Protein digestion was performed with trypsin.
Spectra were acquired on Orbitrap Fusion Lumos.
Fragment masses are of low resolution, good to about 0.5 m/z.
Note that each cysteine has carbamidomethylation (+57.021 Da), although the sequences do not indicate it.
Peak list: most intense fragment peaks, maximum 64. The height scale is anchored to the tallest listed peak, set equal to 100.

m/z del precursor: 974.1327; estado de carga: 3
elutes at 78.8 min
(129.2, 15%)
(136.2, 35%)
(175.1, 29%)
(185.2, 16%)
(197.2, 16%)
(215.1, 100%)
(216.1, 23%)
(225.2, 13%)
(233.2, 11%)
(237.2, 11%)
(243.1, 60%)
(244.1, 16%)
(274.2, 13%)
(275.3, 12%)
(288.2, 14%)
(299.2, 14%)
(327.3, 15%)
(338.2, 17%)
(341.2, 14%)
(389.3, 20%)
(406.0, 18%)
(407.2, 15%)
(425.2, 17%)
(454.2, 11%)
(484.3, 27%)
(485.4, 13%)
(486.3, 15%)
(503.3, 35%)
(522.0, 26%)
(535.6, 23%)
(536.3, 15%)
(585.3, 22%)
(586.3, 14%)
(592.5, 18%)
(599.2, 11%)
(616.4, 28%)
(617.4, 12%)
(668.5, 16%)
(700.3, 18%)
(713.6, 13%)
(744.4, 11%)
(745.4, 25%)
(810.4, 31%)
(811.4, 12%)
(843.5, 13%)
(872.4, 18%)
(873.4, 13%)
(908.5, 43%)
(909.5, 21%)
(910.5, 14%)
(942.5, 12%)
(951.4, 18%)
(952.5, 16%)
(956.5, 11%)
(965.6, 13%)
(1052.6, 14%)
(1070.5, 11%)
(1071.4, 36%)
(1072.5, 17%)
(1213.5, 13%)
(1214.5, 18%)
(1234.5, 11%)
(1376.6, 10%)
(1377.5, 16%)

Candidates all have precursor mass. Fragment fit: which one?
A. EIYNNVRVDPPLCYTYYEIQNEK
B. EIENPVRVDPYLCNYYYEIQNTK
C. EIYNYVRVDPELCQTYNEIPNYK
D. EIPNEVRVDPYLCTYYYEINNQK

D, sequence EIPNEVRVDPYLCTYYYEINNQK. How many b and y ions does each candidate match? 3 for A, 5 for B, 4 for C and 15 for D.

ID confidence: near certain
Peak identities: 136.2 imm. Y, 215.1 a(2), 225.2 b(2)-H2O, 243.1 b(2), 389.3 y(3), 454.2 b(4), 486.3 y(4)-NH3, 503.3 y(4), 536.3 y(8)++, 616.4 y(5), 617.4 y(5) iso1, 668.5 y(10)++, 713.6 b(12)++, 745.4 y(6), 908.5 y(7), 909.5 y(7) iso1, 1052.6 b(9), 1071.4 y(8), 1072.5 y(8) iso1, 1234.5 y(9)